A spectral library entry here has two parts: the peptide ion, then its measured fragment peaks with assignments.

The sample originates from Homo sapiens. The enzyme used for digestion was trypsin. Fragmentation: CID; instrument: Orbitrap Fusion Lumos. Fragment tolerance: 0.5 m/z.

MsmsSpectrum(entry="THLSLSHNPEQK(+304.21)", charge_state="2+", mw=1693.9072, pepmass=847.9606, peaks=[(352.2, 0.05, "b3"), (421.1, 0.05, "b4-H2O"), (451.3, 0.14, "y1"), (534.2, 0.08, "b5-H2O"), (552.2, 0.05, "b5"), (562.3, 0.04, "y2-NH3"), (579.3, 0.07, "y2"), (621.2, 0.07, "b6-H2O"), (639.2, 0.08, "b6"), (672.3, 0.05, "y9++"), (672.8, 0.04), (728.8, 0.16, "y10++"), (729.3, 0.12), (748.3, 0.04, "a7"), (758.3, 0.10, "b7-H2O"), (759.3, 0.05, "b7-H2O 13C"), (776.3, 0.09, "b7"), (777.3, 0.04, "b7 13C"), (787.3, 0.04, "y4-H2O"), (788.4, 0.04), (791.3, 0.07), (798.8, 0.04), (799.3, 0.05), (804.4, 0.09), (805.4, 1.00, "y4"), (806.3, 0.43, "y4 13C"), (807.3, 0.04), (820.3, 0.09), (825.8, 0.07), (826.3, 0.04), (826.9, 0.05), (827.8, 0.05), (829.3, 0.06), (830.3, 0.23), (831.3, 0.21), (832.3, 0.07), (835.4, 0.04), (838.8, 0.09, "p-H2O++"), (839.3, 0.14), (839.7, 0.07), (872.3, 0.05, "b8-H2O"), (873.3, 0.04), (890.3, 0.40, "b8"), (891.3, 0.18, "b8 13C"), (902.4, 0.04, "y5-NH3"), (919.4, 0.29, "y5"), (920.3, 0.12, "y5 13C"), (1056.4, 0.20, "y6"), (1057.4, 0.09, "y6 13C"), (1116.3, 0.06, "b10"), (1143.4, 0.23, "y7"), (1144.4, 0.12, "y7 13C"), (1145.4, 0.04), (1244.4, 0.06, "b11"), (1245.4, 0.05, "b11 13C"), (1256.4, 0.06), (1343.5, 0.08, "y9"), (1344.5, 0.05, "y9 13C"), (1535.5, 0.04), (1537.6, 0.05), (1538.5, 0.05), (1539.5, 0.07), (1540.5, 0.06), (1541.5, 0.03)])
Estimated confidence: 0.99

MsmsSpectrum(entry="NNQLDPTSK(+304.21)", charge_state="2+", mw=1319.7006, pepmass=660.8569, peaks=[(305.2, 0.04), (357.1, 0.15, "b3"), (376.2, 0.06), (451.3, 0.33, "y1"), (452.2, 0.06), (453.1, 0.05), (470.2, 0.18, "b4"), (471.1, 0.05, "b4 13C"), (475.2, 0.05), (489.2, 0.05), (503.2, 0.06), (538.3, 0.10, "y2"), (546.7, 0.04, "y7++"), (547.2, 0.06), (551.1, 0.05), (552.1, 0.06), (560.2, 0.15), (561.2, 0.06), (568.1, 0.11, "b5-NH3"), (580.2, 0.04), (585.2, 0.48, "b5"), (586.2, 0.11, "b5 13C"), (603.7, 0.04, "y8++"), (608.2, 0.04), (617.3, 0.06), (618.3, 0.10), (630.3, 0.05), (630.8, 0.04), (632.3, 0.04), (633.3, 0.04), (638.8, 0.04), (639.2, 0.12, "y3"), (639.7, 0.12), (640.2, 0.09), (642.3, 0.07), (642.7, 0.07), (643.2, 0.24), (643.7, 0.09), (644.2, 0.13), (644.8, 0.05), (645.9, 0.04), (646.2, 0.07), (646.6, 0.05), (648.8, 0.04), (649.3, 0.04), (651.7, 0.22, "p-H2O++"), (652.2, 0.24), (652.8, 0.13), (653.3, 0.05), (694.2, 0.05), (701.2, 0.04), (710.2, 0.08), (710.7, 0.07), (736.3, 1.00, "y4"), (737.3, 0.23, "y4 13C"), (783.2, 0.04, "b7"), (851.4, 0.40, "y5"), (852.3, 0.14), (853.3, 0.04), (870.2, 0.09, "b8"), (964.4, 0.15, "y6"), (965.4, 0.05, "y6 13C"), (1126.3, 0.08), (1183.3, 0.04)])
Estimated confidence: 0.99